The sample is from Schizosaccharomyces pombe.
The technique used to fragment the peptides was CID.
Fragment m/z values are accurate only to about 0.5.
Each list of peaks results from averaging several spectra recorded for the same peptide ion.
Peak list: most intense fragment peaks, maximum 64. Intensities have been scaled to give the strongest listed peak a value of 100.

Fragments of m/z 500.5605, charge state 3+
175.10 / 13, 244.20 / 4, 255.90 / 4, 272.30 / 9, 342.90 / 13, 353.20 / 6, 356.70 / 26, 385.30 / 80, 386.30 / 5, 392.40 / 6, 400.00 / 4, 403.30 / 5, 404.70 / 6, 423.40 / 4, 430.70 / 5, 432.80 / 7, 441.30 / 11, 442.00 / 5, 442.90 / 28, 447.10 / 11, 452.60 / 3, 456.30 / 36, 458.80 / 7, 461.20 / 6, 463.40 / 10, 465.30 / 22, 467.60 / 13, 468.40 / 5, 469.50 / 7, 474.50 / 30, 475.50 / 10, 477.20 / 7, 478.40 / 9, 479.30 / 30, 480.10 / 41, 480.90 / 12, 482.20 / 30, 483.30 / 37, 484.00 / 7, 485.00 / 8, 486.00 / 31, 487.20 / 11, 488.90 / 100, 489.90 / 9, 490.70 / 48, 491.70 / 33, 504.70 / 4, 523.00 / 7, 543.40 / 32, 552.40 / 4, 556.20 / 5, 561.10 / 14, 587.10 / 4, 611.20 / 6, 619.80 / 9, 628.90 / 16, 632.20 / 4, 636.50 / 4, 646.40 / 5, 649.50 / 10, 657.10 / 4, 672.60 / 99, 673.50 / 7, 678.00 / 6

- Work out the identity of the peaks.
  175.10  y1
456.30  y4
543.40  y5
272.30  y5^2+
463.40  y9^2+
628.90  y12^2+
672.60  y13^2+
244.20  b3
356.70  b7^2+
385.30  b8^2+
479.30  b10^2+

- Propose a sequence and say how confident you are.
  GVSHHGHGGMSGSHR
Confidence: 99%

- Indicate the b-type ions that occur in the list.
  b3, b7, b8 and b10.

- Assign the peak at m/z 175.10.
  For m/z 175.10, the assignment is y1: the last residue (R), charge 1+.

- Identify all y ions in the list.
  y1, y4, y5, y9, y12 and y13.